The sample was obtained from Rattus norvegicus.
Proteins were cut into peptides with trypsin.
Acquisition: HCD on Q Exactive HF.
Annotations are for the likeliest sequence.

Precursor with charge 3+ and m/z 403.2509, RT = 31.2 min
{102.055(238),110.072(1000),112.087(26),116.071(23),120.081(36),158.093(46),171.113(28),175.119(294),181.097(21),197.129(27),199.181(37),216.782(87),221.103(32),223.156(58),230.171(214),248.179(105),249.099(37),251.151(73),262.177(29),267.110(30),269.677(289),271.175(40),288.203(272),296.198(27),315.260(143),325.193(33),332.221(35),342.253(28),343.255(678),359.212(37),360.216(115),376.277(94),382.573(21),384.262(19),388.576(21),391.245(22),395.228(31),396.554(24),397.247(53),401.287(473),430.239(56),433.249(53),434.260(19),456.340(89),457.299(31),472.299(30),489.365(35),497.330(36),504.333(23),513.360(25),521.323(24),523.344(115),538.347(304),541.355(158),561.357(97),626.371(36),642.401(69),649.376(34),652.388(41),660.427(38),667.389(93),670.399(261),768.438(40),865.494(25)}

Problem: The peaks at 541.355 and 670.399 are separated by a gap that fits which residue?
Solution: The spacing of 129.044 matches glutamate (E), whose residue mass is 129.043.

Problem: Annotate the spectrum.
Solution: y1 +R at 175.119 | y2 +L at 288.203 | y3 +L at 401.287 | y4 +H at 538.347 | y4^2 at 269.677 | y5 +E at 667.389 | y6 +T at 768.438 | y7 +P at 865.494 | y7^2 at 433.249 | b1 +(+229.16)-I at 343.255 | b3 +PT at 541.355 | b4 +E at 670.399 | y1-NH3 at 158.093 | y2-NH3 at 271.175 | y3-NH3 at 384.262 | y4-NH3 at 521.323 | y5-H2O at 649.376 | y5-H2O^2 at 325.193 | b3-H2O at 523.344 | b4-H2O at 652.388 | b5-H2O^2 at 395.228 | a1 at 315.260 | a3 at 513.360 | a4 at 642.401 | precursor-H2O^3 at 397.247 | int(HL-CO) at 223.156 | int(EH-H2O) at 249.099 | int(HL) at 251.151 | int(EH) at 267.110 | immonium E at 102.055 | immonium H at 110.072 | immonium R-NH3 at 112.087 | cleaved tag at 230.171

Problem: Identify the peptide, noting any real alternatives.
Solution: (+229.16)-IPTEHLLR
How sure: very high

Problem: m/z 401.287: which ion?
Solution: m/z 401.287 corresponds to y3, i.e. the last 3 residues (LLR), charge 1+.

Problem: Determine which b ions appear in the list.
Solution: b1, b3 and b4.

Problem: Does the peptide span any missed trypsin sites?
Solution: Missed cleavages: none.